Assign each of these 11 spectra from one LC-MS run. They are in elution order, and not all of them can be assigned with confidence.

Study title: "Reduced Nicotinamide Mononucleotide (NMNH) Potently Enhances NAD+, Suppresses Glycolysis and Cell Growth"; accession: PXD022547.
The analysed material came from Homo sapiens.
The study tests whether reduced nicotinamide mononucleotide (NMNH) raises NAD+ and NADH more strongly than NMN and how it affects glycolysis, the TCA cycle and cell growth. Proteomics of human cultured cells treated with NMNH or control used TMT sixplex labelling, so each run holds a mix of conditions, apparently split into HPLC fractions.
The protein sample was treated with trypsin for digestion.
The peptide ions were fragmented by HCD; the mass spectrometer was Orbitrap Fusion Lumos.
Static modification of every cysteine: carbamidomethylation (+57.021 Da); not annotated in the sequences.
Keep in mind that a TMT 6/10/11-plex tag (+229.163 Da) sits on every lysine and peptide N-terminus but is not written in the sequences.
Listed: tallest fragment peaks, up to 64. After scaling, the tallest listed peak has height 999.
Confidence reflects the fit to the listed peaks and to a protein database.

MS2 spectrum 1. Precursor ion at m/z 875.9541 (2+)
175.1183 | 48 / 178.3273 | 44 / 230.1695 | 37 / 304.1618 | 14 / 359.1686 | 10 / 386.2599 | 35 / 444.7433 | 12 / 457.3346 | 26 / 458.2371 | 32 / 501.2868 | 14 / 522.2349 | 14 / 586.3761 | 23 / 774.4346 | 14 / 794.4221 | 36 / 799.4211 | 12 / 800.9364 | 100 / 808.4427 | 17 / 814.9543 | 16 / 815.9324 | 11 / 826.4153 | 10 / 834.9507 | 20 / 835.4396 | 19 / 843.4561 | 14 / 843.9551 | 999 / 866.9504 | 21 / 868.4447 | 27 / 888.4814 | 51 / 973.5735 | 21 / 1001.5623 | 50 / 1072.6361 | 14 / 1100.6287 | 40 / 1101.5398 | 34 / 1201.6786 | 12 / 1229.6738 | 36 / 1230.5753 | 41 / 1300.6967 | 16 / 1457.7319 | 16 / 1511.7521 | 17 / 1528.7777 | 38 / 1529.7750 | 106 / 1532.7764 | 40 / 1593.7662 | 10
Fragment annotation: none
Peptide candidates: no peptide assigned

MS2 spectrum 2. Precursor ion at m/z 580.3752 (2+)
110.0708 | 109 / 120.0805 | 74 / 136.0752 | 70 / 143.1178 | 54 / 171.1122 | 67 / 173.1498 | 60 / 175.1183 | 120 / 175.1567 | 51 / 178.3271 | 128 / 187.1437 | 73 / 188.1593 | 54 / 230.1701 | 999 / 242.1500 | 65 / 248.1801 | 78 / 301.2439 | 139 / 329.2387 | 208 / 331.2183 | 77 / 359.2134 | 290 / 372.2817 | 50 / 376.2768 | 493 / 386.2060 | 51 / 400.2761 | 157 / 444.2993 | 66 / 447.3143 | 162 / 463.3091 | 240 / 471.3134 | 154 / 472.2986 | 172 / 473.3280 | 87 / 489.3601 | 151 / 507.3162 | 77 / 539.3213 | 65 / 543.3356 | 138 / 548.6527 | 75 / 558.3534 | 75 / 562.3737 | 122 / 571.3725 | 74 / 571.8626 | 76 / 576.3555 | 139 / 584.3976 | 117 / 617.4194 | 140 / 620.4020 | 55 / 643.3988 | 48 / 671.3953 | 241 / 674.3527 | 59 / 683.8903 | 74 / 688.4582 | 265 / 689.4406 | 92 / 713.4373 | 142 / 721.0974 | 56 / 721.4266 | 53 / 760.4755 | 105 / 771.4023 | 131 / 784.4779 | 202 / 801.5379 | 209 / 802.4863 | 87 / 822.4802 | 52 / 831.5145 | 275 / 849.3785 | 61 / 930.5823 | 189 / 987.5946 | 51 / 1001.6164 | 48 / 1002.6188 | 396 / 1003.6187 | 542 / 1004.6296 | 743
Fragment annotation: 230.17 is cleaved tag | 301.24 is a1+ | 329.24 is b1+ | 372.28 is a2+ | 376.28 is y1+ | 400.28 is b2+ | 447.31 is y2+ | 471.31 is b3+ | 571.37 is precursor-H2O++ | 571.86 is precursor-NH3++ | 576.36 is y3+ | 584.40 is b4+ | 689.44 is y4+ | 713.44 is b5+ | 760.48 is y5+ | 784.48 is b6+ | 831.51 is y6+
Peptide candidates:
* VAALEAK: 90%
Share of listed intensity explained: 37%; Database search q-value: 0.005

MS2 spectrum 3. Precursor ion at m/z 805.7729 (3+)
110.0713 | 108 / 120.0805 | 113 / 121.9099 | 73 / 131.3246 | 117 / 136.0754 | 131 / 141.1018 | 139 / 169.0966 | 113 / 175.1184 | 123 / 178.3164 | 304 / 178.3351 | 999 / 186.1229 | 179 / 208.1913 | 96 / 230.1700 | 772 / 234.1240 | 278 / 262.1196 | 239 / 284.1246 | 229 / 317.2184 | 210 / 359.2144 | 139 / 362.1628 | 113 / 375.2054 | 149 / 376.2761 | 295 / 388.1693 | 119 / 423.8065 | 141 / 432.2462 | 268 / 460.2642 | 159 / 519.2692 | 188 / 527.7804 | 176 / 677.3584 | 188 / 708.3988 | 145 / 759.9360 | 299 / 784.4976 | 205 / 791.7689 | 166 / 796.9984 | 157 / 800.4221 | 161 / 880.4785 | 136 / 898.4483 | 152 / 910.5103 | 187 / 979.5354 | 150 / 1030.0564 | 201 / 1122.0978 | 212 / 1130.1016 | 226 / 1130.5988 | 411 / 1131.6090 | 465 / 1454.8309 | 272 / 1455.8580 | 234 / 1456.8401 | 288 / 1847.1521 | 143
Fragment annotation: 110.07 is H immonium | 230.17 is cleaved tag | 359.21 is b1+ | 376.28 is y1+ | 460.26 is b2+ | 519.27 is b7-NH3++ | 527.78 is b7++ | 708.40 is y4+ | 880.48 is y6+ | 898.45 is b6+
Peptide candidates:
* ETHSVDRLPSALTATACK: 90%
Share of listed intensity explained: 22%; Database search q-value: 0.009

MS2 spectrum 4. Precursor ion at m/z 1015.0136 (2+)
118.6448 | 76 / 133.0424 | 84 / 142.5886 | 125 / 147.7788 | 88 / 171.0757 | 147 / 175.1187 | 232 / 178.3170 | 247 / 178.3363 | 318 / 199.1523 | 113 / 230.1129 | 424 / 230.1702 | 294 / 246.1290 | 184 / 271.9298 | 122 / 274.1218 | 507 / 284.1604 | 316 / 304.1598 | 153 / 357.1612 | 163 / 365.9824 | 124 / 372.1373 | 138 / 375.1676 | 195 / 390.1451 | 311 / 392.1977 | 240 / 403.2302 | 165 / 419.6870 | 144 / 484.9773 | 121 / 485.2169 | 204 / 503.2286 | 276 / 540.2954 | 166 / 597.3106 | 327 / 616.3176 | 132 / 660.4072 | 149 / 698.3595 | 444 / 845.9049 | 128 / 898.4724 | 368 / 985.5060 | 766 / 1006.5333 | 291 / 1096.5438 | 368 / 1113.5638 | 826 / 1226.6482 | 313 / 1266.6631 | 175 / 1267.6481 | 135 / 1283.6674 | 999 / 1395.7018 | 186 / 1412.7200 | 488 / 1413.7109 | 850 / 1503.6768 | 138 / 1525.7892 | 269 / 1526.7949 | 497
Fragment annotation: none
Peptide candidates: unknown

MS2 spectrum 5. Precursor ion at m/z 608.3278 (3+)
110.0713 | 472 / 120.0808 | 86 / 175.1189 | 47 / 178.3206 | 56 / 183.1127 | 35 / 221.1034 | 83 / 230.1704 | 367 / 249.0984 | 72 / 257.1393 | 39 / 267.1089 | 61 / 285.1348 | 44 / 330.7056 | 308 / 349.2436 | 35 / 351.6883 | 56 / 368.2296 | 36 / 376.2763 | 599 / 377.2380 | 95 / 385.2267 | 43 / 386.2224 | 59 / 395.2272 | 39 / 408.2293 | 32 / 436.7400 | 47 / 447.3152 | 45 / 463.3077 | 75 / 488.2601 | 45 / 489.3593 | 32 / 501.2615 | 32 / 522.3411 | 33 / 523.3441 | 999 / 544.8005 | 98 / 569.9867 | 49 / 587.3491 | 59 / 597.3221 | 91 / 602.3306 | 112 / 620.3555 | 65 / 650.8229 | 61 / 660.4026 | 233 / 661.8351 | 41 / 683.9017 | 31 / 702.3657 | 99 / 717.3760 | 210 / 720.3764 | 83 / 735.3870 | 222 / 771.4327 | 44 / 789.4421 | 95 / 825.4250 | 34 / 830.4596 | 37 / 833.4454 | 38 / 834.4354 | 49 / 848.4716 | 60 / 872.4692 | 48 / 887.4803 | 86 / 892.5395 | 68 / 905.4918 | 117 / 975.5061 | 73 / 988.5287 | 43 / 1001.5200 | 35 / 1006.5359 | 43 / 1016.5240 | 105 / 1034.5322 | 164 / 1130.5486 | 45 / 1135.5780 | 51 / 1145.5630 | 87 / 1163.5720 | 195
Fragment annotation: none
Peptide candidates: no confident match

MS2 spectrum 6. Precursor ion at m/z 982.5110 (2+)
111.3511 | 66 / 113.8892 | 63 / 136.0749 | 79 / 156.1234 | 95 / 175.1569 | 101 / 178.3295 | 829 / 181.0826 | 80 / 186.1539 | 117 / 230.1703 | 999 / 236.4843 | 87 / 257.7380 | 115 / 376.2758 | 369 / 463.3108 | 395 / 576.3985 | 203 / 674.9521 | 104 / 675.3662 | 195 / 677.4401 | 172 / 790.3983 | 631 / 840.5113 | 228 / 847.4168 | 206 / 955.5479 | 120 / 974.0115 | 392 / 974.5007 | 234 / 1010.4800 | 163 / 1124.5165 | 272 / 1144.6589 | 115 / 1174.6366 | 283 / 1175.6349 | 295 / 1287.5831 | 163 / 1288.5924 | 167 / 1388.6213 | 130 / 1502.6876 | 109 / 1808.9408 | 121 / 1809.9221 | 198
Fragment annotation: 230.17 is cleaved tag | 376.28 is y1+ | 463.31 is y2+ | 576.40 is y3+ | 677.44 is y4+ | 974.01 is precursor-NH3++ | 1175.63 is y8-H2O+ | 1287.58 is b9+ | 1288.59 is b9+ isotope | 1388.62 is b10+
Peptide candidates:
* MAHAMENSWTISK: 75%

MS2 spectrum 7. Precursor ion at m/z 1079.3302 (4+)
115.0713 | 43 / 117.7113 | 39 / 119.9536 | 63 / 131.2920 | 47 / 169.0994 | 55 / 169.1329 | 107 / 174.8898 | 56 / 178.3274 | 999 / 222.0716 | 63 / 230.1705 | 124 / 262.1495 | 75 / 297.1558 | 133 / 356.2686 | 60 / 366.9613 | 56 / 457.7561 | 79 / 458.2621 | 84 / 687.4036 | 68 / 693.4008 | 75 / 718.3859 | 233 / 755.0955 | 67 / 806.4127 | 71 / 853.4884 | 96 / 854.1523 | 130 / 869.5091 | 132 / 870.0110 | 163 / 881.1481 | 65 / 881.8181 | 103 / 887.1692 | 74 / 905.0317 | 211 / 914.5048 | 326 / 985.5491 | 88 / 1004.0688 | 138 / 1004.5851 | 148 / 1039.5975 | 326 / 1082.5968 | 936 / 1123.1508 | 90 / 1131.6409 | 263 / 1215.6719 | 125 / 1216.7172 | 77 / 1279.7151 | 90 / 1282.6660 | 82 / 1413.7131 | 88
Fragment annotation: none
Peptide candidates: none found

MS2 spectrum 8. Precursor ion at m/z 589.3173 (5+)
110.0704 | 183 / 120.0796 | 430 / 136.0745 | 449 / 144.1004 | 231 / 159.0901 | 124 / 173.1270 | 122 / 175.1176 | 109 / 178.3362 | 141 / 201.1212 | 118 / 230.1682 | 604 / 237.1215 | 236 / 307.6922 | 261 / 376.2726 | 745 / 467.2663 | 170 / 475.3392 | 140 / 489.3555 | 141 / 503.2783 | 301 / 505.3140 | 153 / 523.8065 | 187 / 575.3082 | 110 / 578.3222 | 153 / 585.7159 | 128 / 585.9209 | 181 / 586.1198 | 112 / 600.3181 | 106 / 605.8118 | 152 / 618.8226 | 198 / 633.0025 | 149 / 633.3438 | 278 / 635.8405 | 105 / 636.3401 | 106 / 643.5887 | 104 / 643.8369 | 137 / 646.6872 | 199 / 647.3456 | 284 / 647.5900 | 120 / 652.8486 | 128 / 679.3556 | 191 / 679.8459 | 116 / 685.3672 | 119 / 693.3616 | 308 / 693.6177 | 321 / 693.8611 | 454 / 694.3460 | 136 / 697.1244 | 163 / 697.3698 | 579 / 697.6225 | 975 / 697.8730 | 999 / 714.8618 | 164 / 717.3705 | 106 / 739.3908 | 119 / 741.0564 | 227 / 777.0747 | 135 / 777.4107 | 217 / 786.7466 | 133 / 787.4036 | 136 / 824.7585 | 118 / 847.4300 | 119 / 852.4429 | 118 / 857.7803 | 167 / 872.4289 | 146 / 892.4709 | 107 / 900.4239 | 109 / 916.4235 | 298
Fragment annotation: none
Peptide candidates: unknown

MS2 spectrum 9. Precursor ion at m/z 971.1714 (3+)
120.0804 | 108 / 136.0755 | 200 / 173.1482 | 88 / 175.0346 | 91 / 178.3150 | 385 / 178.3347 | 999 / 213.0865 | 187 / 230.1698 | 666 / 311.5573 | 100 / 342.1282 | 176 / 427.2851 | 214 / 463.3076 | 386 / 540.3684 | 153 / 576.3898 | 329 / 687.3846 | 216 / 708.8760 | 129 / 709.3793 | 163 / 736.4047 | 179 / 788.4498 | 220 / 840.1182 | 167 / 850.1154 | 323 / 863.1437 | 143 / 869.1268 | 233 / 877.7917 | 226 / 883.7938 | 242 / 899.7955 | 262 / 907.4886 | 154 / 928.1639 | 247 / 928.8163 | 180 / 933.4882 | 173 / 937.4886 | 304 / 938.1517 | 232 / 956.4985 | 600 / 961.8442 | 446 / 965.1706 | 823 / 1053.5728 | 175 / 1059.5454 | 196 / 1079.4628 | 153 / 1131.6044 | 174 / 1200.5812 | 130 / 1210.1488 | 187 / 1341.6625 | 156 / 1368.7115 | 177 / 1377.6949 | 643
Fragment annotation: none
Peptide candidates: unknown

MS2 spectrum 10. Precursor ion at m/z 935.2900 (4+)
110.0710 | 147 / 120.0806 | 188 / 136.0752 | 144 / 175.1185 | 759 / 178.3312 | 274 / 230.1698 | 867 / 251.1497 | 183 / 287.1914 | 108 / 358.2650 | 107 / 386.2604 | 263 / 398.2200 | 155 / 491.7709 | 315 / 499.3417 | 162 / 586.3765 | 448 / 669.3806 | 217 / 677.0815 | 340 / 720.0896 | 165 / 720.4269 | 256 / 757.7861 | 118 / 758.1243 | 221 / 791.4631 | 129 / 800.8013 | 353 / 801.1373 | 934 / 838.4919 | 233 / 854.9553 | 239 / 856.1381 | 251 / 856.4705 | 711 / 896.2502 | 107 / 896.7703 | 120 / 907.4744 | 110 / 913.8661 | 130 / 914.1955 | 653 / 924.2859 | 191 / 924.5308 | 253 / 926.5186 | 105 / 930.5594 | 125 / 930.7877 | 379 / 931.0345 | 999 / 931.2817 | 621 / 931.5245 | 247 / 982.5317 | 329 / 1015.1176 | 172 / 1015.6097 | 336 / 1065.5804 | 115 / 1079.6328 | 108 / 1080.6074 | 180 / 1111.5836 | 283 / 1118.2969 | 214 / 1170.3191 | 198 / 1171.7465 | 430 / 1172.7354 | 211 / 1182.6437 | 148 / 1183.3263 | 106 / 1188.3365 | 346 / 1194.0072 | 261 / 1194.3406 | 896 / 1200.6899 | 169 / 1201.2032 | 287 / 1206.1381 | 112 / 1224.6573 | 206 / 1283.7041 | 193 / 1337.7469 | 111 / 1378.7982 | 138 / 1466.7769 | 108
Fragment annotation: none
Peptide candidates: unidentified

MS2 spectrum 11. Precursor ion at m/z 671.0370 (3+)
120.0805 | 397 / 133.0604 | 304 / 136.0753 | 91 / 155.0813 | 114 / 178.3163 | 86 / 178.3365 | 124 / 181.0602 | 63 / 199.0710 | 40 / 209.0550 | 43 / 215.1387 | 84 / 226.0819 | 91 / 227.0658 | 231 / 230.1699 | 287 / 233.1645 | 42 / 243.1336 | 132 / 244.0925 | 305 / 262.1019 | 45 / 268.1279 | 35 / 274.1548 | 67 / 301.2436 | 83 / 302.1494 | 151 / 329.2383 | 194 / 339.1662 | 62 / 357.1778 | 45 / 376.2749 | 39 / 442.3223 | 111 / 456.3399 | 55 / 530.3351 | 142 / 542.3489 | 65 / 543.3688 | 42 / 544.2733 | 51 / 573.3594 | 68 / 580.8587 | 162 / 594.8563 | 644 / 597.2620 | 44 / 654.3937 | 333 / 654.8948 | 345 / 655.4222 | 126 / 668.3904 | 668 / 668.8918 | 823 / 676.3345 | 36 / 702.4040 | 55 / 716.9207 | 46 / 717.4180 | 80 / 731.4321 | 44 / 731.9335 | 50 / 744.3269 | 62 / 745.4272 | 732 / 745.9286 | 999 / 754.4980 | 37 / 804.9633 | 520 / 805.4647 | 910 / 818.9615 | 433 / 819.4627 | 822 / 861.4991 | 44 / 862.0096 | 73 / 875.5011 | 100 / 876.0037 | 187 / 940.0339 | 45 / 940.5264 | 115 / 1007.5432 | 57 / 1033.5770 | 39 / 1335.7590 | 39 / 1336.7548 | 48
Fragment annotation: none
Peptide candidates: no confident match